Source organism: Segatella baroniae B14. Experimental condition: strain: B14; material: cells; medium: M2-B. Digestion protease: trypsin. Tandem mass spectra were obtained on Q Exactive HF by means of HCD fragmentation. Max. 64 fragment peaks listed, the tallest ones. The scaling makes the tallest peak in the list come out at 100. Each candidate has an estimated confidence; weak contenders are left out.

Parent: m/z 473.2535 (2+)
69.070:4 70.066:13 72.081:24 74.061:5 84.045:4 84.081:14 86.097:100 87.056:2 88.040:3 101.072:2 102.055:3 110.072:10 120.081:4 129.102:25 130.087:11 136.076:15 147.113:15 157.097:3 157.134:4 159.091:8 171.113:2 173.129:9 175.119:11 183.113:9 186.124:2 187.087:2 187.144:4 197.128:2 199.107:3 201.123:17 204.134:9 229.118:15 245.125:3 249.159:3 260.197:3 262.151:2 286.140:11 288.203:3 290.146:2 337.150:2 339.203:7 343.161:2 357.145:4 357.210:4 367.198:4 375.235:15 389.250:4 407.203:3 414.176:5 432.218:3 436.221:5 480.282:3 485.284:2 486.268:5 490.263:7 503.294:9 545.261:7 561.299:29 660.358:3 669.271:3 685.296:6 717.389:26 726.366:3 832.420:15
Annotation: 175.119 = y1, 262.151 = y2, 375.235 = y3, 490.263 = y4, 561.299 = y5, 717.389 = y7, 832.420 = y8, 229.118 = b2, 286.140 = b3, 245.125 = y2-NH3, 367.198 = b4-H2O, 201.123 = a2, 129.102 = int(GV-CO), 157.097 = int(GV), 171.113 = int(VA), 343.161 = int(DGVA), 72.081 = Imm-V, 86.097 = Imm-L/I, 88.040 = Imm-D
Hits:
* IDGVADISR | 99%
Modified residues: none
Formula: C39H68N12O15
Precursor error: -0.3 ppm
Share of listed intensity explained: 56%
Bonds covered: 8 of 8
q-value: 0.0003
Species: Segatella baroniae
Stretches of unproven order: none